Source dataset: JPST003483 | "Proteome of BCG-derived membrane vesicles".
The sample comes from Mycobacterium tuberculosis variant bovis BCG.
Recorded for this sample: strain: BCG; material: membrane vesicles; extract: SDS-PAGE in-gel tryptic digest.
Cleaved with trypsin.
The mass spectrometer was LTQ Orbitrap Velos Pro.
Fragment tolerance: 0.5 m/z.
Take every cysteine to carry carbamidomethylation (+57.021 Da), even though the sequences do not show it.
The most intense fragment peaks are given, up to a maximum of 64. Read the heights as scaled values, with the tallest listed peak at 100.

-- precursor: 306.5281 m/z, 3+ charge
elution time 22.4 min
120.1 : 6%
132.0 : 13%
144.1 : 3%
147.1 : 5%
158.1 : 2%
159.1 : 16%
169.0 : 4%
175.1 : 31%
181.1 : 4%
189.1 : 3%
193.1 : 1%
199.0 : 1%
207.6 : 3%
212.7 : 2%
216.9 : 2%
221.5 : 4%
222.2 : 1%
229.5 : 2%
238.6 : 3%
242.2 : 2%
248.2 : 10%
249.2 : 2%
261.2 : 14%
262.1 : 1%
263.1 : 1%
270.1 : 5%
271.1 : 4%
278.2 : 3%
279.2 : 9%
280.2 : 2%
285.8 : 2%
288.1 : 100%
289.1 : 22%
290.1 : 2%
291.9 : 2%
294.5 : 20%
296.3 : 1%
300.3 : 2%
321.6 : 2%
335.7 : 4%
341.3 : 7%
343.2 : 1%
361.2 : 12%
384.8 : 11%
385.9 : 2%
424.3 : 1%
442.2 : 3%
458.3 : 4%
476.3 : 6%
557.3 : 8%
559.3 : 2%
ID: MRAVVITK
Probability correct: 90%
Modified residues: none
Elemental formula: C40H76N12O10S
Calculated monoisotopic mass: 916.5528 Da
Explained intensity: 47%
Neutral mass: 916.562 Da
Residues whose order the peaks leave open: M1-R2
Fragment assignments: y1 147.1 | y3 2+ 181.1 | y2 248.2 | b5 2+ 279.2 | b2 288.1 | b6 2+ 335.7 | b3-H2O 341.3 | y3 361.2 | y7-H2O 2+ 384.8 | b4 458.3 | b5 557.3 | y5 559.3